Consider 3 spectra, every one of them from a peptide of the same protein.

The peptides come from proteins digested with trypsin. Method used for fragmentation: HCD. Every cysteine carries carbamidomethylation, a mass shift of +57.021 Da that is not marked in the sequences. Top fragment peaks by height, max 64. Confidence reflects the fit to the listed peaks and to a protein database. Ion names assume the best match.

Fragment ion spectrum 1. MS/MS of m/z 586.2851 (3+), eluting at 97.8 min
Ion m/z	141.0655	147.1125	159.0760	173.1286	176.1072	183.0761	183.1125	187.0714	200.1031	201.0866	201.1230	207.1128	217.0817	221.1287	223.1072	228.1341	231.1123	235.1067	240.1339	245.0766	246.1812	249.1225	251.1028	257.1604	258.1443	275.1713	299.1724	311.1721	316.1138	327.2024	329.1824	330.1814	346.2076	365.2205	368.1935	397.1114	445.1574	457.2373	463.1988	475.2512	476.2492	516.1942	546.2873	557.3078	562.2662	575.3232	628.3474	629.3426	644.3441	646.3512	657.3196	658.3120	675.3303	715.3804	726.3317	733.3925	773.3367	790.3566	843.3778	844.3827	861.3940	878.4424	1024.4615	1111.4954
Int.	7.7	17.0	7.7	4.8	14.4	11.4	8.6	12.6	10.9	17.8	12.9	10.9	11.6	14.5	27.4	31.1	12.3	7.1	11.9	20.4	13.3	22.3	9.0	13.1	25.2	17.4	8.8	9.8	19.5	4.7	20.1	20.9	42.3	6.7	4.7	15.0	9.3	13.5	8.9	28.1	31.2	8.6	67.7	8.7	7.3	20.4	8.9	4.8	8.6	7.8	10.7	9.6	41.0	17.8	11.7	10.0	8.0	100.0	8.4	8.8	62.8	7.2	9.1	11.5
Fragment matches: y7 790.3566 | y5 546.2873 | y8 861.3940 | y3 346.2076 | y6 675.3303 | b4 476.2492 | int. VQ 228.1341 | y4 475.2512 | int. SY-CO 223.1072 | y2-NH3 258.1443 | b2 249.1225 | b3-H2O 330.1814 | int. DE 245.0766 | b5 575.3232 | y3-NH3 329.1824 | int. ADE 316.1138 | b7-H2O 715.3804 | int. EA 201.0866 | y2 275.1713 | y1 147.1125 | a2 221.1287 | y4-H2O 457.2373 | y2-H2O 257.1604 | int. TV 201.1230 | int. AD 187.0714 | b2-H2O 231.1123 | int. DE-CO 217.0817 | y10 1111.4954 | int. EA-H2O 183.0761 | int. AQ 200.1031 | int. YA-CO 207.1128 | y6-H2O 657.3196 | b7 733.3925 | int. DEAE 445.1574 | y9 1024.4615 | int. SY 251.1028 | b6-H2O 628.3474 | int. QVA 299.1724 | y8-H2O M+1 844.3827 | b5-H2O 557.3078 | int. TV-H2O 183.1125 | y8-H2O 843.3778 | y7-NH3 773.3367 | b6 646.3512 | int. AS-H2O 141.0655 | int. AS 159.0760 | b8-H2O 878.4424 | int. YA 235.1067 | int. TV-CO 173.1286 | int. VQV 327.2024
Possible peptides:
1. FTVQVASYADEAEAQK [very high, 99%]

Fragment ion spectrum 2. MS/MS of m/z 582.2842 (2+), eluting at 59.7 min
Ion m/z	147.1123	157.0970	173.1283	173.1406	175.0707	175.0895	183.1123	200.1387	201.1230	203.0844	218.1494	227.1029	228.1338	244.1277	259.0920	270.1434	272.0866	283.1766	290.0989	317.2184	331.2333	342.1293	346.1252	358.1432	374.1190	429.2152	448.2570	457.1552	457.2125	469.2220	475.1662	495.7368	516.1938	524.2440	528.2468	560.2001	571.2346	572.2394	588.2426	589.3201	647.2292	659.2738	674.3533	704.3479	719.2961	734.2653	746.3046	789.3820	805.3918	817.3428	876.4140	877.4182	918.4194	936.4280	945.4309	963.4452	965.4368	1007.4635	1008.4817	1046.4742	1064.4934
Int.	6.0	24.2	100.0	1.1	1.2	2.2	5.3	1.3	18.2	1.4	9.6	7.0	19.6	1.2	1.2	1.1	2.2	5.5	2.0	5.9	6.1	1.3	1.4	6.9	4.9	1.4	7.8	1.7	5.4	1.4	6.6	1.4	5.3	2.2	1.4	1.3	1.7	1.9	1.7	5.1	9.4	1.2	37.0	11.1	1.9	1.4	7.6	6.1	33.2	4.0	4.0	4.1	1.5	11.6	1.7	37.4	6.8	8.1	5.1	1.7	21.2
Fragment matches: y7 805.3918 | b2 157.0970 | y10 1064.4934 | b3 228.1338 | y2-NH3 201.1230 | y8 936.4280 | y6 704.3479 | y2 218.1494 | y9 1007.4635 | int. TDEE 475.1662 | y3 331.2333 | y1 147.1123 | y5 589.3201 | int. DEE 374.1190 | y10-H2O 1046.4742 | y8-H2O 918.4194 | int. TDE 346.1252 | a3 200.1387
Possible peptides:
1. VGAMTDEEIAK [very high, 99%]

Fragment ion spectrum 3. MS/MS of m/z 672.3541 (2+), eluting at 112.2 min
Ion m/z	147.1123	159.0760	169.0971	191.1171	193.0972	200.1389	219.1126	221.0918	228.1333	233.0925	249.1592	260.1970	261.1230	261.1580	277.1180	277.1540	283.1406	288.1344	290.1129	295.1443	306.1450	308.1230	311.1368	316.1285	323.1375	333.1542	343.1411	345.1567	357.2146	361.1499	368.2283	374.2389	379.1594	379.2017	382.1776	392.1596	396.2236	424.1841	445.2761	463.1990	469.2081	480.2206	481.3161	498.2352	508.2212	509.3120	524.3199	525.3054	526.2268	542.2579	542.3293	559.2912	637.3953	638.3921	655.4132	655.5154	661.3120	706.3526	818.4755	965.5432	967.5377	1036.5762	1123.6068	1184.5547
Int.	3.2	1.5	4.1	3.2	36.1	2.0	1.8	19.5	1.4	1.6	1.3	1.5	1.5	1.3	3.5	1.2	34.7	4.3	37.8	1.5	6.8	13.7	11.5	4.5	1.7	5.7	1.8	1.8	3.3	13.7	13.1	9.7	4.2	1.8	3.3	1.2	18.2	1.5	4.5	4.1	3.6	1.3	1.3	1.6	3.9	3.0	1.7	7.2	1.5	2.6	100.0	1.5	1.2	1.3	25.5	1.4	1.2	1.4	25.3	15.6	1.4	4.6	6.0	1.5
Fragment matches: y5 542.3293 | b3-H2O 290.1129 | a2 193.0972 | int. PAN 283.1406 | y6 655.4132 | y7 818.4755 | b2 221.0918 | int. IPAN 396.2236 | y8 965.5432 | b3 308.1230 | b4-H2O 361.1499 | int. FY 311.1368 | y3 374.2389 | y5-NH3 525.3054 | int. SAF 306.1450 | y10 1123.6068 | y9 1036.5762 | y4 445.2761 | int. SAF-H2O 288.1344 | b4 379.1594 | int. PA 169.0971 | b5-H2O 508.2212 | int. YSAF 469.2081 | y3-NH3 357.2146 | int. AFY 382.1776 | y1 147.1123 | int. AF-CO 191.1171 | int. NI-CO 200.1389 | int. AF 219.1126 | a5 498.2352 | b5 526.2268 | y2 260.1970 | int. SA 159.0760 | int. NI 228.1333 | int. YI-CO 249.1592 | y6-NH3 638.3921 | int. YI 277.1540
Possible peptides:
1. GYSAFYIPANIK [very high, 99%]

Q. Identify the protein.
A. SPOR domain-containing protein (B9G79_02770, A0A1Z3N5A6, Bdellovibrio bacteriovorus).

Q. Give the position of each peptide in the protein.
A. VGAMTDEEIAK (73-83), FTVQVASYADEAEAQK (198-213), GYSAFYIPANIK (222-233).

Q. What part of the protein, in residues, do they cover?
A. 14% of the protein: 39 of 274 residues.